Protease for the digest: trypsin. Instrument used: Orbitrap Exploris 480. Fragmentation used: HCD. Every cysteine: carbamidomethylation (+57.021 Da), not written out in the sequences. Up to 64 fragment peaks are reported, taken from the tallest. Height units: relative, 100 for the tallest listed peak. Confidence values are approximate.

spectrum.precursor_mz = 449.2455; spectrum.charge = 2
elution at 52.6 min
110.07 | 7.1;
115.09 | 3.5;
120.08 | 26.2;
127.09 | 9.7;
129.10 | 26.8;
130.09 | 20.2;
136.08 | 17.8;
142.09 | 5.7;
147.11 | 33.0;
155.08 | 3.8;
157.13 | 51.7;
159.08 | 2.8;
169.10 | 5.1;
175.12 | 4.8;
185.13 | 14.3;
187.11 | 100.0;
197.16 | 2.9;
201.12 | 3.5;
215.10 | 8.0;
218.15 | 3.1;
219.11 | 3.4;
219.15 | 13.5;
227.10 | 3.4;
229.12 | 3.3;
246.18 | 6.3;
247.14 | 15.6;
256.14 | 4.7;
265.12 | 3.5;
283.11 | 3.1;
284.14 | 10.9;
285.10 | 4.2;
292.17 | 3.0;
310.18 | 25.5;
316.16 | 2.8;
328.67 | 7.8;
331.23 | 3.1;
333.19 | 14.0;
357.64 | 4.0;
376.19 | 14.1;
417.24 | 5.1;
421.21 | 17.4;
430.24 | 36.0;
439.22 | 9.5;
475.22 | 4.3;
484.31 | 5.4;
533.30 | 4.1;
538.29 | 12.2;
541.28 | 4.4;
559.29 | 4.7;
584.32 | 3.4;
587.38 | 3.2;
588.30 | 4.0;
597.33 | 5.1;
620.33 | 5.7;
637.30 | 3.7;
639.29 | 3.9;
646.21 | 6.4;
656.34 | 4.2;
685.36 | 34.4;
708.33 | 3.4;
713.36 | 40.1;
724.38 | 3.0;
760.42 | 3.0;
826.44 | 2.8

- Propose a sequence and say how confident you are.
    ALGPEPWK	99%

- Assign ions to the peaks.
  y_1-H2O = 129.10; y_1-NH3 = 130.09; y_1 = 147.11; a_2 = 157.13; b_2 = 185.13; y_2-NH3 = 316.16; y_5++ = 328.67; y_2 = 333.19; y_3 = 430.24; y_4-H2O = 541.28; y_4 = 559.29; y_5 = 656.34; y_6 = 713.36; y_7 = 826.44

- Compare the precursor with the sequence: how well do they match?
  Using the theoretical m/z of 449.2451, one obtains an error of +0.9 ppm.